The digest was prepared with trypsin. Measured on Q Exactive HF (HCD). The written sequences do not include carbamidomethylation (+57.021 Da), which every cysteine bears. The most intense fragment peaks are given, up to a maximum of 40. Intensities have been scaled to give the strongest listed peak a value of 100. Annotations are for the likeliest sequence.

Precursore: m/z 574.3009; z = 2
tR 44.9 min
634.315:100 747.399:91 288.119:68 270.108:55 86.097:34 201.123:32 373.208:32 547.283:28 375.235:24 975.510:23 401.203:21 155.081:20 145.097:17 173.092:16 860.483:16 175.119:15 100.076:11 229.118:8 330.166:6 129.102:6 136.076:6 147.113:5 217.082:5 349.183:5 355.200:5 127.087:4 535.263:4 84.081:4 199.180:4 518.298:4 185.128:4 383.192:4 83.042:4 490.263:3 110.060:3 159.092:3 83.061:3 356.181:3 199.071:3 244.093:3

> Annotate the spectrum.
y1 +R (175.12) | y3 +TV (375.24) | y4 +D (490.26) | y5 +G (547.28) | y6 +S (634.32) | y7 +I (747.40) | y8 +I (860.48) | y9 +D (975.51) | b2 +AT (173.09) | b3 +D (288.12) | b4 +I (401.20) | b2-H2O (155.08) | b3-H2O (270.11) | b4-H2O (383.19) | a2 (145.10) | a4 (373.21) | internal-TD-H2O (199.07) | internal-IS (201.12) | internal-TD (217.08) | internal-DI (229.12) | internal-TDI (330.17) | imm L/I (86.10)

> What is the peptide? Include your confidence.
ATDIISGDTVR
Estimated probability: 0.99
Runners-up: none

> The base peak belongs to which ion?
At m/z 634.315: y6, corresponding to the last 6 residues (SGDTVR), charge 1+.

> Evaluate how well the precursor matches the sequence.
-0.7 ppm, based on a calculated m/z of 574.3013.

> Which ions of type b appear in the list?
b2, b3 and b4.